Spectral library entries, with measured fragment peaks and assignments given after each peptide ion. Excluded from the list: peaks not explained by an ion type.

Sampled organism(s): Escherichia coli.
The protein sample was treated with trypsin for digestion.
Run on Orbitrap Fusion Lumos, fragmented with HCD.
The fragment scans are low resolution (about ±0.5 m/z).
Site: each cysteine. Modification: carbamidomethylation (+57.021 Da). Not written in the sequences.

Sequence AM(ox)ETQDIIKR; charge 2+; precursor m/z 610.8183
mz 175.20 ab 61 ion y1
mz 219.12 ab 47 ion b2
mz 303.28 ab 34 ion y2
mz 348.19 ab 14 ion b3
mz 416.31 ab 29 ion y3
mz 437.42 ab 19 ion y7(2+)
mz 501.93 ab 15 ion y8(2+)
mz 529.36 ab 47 ion y4
mz 530.36 ab 20 ion y4 M+1
mz 575.45 ab 16 ion y9(2+)
mz 644.40 ab 46 ion y5
mz 645.36 ab 20 ion y5 M+1
mz 755.42 ab 13 ion y6-NH3
mz 772.45 ab 51 ion y6
mz 773.43 ab 19 ion y6 M+1
mz 873.48 ab 73 ion y7
mz 874.45 ab 42 ion y7 M+1
mz 984.49 ab 22 ion y8-H2O
mz 985.49 ab 23 ion y8-NH3
mz 1002.52 ab 100 ion y8
mz 1003.49 ab 56 ion y8 M+1
Estimated confidence: 99%

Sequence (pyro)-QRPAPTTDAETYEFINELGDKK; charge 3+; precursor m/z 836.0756
mz 112.10 ab 15 ion b1
mz 120.11 ab 29 ion imm. F
mz 129.17 ab 38 ion y1-H2O
mz 136.15 ab 100 ion imm. Y
mz 147.17 ab 16 ion y1
mz 183.24 ab 10 ion b3(2+)
mz 268.16 ab 15 ion b2
mz 275.22 ab 32 ion y2
mz 436.26 ab 18 ion b4
mz 447.28 ab 19 ion y4
mz 560.34 ab 18 ion y5
mz 576.31 ab 14 ion b11(2+)
mz 634.36 ab 16 ion b6
mz 689.36 ab 15 ion y6
mz 735.45 ab 12 ion b7
mz 803.44 ab 31 ion y7
mz 804.44 ab 14 ion y7 M+1
mz 850.39 ab 43 ion b8
mz 851.39 ab 19 ion b8 M+1
mz 916.48 ab 19 ion y8
mz 917.47 ab 12 ion y8 M+1
mz 921.42 ab 22 ion b9
mz 922.43 ab 13 ion b9 M+1
mz 1050.48 ab 35 ion b10
mz 1051.46 ab 18 ion b10 M+1
mz 1063.56 ab 20 ion y9
mz 1064.53 ab 12 ion y9 M+1
mz 1133.51 ab 23 ion b11-H2O
mz 1151.54 ab 20 ion b11
mz 1152.55 ab 11 ion b11 M+1
mz 1192.53 ab 16 ion y10
Estimated confidence: 99%

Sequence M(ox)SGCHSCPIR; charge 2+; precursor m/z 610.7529
mz 175.14 ab 80 ion y1
mz 235.12 ab 27 ion b2
mz 385.24 ab 81 ion y3
mz 465.34 ab 29 ion y7(2+)
mz 537.21 ab 55 ion y9(2+)
mz 545.26 ab 39 ion y4
mz 589.19 ab 27 ion b5
mz 601.65 ab 33 ion prec-H2O(2+)
mz 632.29 ab 100 ion y5
mz 633.29 ab 43 ion y5 M+1
mz 769.36 ab 62 ion y6
mz 770.36 ab 29 ion y6 M+1
mz 929.37 ab 18 ion y7
mz 986.45 ab 27 ion y8
mz 987.47 ab 19 ion y8 M+1
Estimated confidence: 99%

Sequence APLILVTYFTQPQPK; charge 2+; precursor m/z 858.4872
mz 120.17 ab 32 ion imm. F
mz 129.15 ab 47 ion y1-H2O
mz 136.22 ab 47 ion imm. Y
mz 141.17 ab 32 ion a2
mz 147.24 ab 22 ion y1
mz 169.17 ab 62 ion b2
mz 226.16 ab 44 ion y2-H2O
mz 244.19 ab 75 ion y2
mz 282.23 ab 89 ion b3
mz 355.21 ab 20 ion y3-NH3
mz 367.32 ab 40 ion a4
mz 395.32 ab 44 ion b4
mz 469.27 ab 100 ion y4
mz 470.22 ab 36 ion y4 M+1
mz 480.33 ab 19 ion a5
mz 508.38 ab 29 ion b5
mz 579.35 ab 20 ion y5-H2O
mz 580.33 ab 21 ion y5-NH3
mz 698.44 ab 20 ion y6
mz 1109.54 ab 25 ion y9
Estimated confidence: 99%